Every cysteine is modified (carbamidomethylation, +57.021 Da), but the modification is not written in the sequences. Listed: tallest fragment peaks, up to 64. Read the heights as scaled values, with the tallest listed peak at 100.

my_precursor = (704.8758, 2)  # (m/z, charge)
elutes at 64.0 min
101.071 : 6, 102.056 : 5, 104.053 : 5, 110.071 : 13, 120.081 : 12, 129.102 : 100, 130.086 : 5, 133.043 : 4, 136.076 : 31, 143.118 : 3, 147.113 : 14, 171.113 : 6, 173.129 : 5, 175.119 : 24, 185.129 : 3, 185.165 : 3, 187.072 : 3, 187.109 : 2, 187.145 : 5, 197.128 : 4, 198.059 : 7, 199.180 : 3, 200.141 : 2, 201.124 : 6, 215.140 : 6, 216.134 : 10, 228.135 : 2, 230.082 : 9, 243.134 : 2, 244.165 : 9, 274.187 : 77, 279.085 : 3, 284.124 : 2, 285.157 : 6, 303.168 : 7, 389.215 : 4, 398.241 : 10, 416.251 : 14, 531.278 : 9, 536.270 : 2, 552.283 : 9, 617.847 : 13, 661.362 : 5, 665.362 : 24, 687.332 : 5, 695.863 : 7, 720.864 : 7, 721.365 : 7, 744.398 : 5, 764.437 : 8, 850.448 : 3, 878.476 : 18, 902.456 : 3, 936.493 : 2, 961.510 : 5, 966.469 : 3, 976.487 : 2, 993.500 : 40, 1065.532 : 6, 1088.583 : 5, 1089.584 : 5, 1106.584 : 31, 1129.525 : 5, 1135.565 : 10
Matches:
1) SSKLDNVLYDVR: 0.99
Formula: C61H101N17O21; Mass error: +0.9 ppm; Cleavages seen: 11 of 11; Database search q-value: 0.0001; Neutral mass: 1407.737 Da; Residues the ladder does not order: none
Peak annotations: 175.119 y1 | 274.187 y2 | 389.215 y3 | 552.283 y4 | 665.362 y5 | 764.437 y6 | 878.476 y7 | 993.500 y8 | 1106.584 y9 | 617.847 y10²⁺ | 661.362 y11²⁺ | 303.168 b3 | 416.251 b4 | 531.278 b5 | 744.398 b7 | 1135.565 b10 | 976.487 y8-NH3 | 1088.583 y9-H2O | 285.157 b3-H2O | 398.241 b4-H2O | 695.863 precursor-H2O²⁺ | 216.134 SK internal | 136.076 immonium Y | 1089.584 y9-H2O isotope

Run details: Digestion protease: trypsin.